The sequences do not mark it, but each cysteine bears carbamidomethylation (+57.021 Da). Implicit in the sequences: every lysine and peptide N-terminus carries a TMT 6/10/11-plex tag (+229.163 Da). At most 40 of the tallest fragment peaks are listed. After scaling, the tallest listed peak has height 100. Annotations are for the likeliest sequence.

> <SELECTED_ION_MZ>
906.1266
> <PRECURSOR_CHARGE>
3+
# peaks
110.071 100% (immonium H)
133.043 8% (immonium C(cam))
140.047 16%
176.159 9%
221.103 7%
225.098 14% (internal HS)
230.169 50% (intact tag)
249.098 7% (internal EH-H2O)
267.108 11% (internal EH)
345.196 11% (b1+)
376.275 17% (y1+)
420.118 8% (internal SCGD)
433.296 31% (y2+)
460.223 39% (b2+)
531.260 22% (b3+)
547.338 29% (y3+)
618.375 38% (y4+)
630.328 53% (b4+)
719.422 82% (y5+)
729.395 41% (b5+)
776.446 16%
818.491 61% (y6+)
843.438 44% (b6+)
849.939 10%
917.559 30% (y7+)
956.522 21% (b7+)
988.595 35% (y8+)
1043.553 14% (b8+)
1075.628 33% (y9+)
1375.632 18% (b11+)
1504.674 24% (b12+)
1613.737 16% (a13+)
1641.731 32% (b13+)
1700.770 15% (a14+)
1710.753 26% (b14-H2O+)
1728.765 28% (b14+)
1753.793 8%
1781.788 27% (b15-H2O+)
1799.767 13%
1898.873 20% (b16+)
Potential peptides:
#1 DDAVVNLSCGDEHSAVVTANGK (prob. 99%)
Modifications: only the fixed ones | Monoisotopic mass: 2715.3540 Da | Mass error: +1.5 ppm | Intensity explained: 93% | Cleavages seen: 19 of 21 | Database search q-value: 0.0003 | Protein: X-linked retinitis pigmentosa GTPase regulator (NEMVEDRAFT_v1g163041, A7RV05) | Position in protein: 34-55 | Precursor neutral mass: 2715.358 Da | Order taken from the database: C9-D11

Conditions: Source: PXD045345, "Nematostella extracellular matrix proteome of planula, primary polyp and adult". This one is from Nematostella vectensis. enzyme=trypsin. For these measurements the instrument was Q Exactive.